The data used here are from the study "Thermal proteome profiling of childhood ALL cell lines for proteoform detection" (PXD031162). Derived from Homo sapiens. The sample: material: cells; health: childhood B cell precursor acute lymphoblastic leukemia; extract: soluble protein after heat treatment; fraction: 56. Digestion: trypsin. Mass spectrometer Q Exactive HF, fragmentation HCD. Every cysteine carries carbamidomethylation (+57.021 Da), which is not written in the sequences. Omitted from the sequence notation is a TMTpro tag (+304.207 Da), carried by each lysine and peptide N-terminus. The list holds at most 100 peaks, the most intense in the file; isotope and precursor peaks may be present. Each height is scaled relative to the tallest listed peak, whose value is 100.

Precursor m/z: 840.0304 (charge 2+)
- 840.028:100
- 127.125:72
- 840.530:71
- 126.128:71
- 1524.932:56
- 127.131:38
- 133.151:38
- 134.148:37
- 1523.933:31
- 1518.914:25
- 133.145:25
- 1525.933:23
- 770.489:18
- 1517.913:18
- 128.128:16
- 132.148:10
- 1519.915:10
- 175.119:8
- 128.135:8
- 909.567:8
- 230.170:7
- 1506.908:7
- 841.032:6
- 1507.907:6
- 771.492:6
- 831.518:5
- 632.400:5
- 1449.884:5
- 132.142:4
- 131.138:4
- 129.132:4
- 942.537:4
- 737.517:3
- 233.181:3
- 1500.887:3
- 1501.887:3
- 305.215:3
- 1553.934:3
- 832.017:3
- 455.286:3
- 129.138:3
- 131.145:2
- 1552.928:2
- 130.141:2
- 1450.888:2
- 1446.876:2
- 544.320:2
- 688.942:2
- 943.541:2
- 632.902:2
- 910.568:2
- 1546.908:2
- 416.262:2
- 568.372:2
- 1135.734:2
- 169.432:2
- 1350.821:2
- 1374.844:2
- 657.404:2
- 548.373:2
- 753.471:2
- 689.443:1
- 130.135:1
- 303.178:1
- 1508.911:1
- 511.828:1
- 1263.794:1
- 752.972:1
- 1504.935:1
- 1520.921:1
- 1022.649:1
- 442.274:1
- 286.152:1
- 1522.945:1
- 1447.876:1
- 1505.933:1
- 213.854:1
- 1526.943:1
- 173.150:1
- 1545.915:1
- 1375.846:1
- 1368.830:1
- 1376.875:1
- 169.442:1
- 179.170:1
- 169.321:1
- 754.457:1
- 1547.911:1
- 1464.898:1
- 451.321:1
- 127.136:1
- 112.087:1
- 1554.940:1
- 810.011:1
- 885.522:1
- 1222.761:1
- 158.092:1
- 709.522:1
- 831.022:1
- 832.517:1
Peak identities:
175.119 y1
303.178 y2
416.262 y3
544.320 y4
657.404 y5
770.489 y6
885.522 y7
942.537 y8
737.517 b1
909.567 b3
1022.649 b4
511.828 b4++
1135.734 b5
568.372 b5++
1263.794 b6
632.400 b6++
1376.875 b7
688.942 b7++
1504.935 b8
752.972 b8++
158.092 y1-NH3
286.152 y2-NH3
709.522 a1
831.022 parent-H2O++
831.518 parent-NH3++
840.028 parent++
112.087 immonium R-NH3
305.215 intact tag
126.128 tag reporter
127.125 tag reporter
127.131 tag reporter
127.136 tag reporter
128.128 tag reporter
128.135 tag reporter
129.132 tag reporter
129.138 tag reporter
130.135 tag reporter
130.141 tag reporter
131.138 tag reporter
131.145 tag reporter
132.142 tag reporter
132.148 tag reporter
133.145 tag reporter
133.151 tag reporter
134.148 tag reporter
632.902 b6++ isotope
689.443 b7++ isotope
753.471 b8++ isotope
771.492 y6 isotope
832.017 parent-NH3++ isotope
832.517 parent-NH3++ 2nd isotope
840.530 parent++ isotope
841.032 parent++ 2nd isotope
910.568 b3 isotope
943.541 y8 isotope
1505.933 b8 isotope
Shortlist:
1) KGDIIQLQR | 99%
Mods: only the fixed ones
Formula: C62[13C]14H133N17[15N]4O20
Calculated monoisotopic mass: 1678.0387 Da
Matched intensity: 72%
Bonds covered: 8 of 8
Protein's organism: Homo sapiens
Observed mass: 1678.046 Da
Residues the ladder does not order: none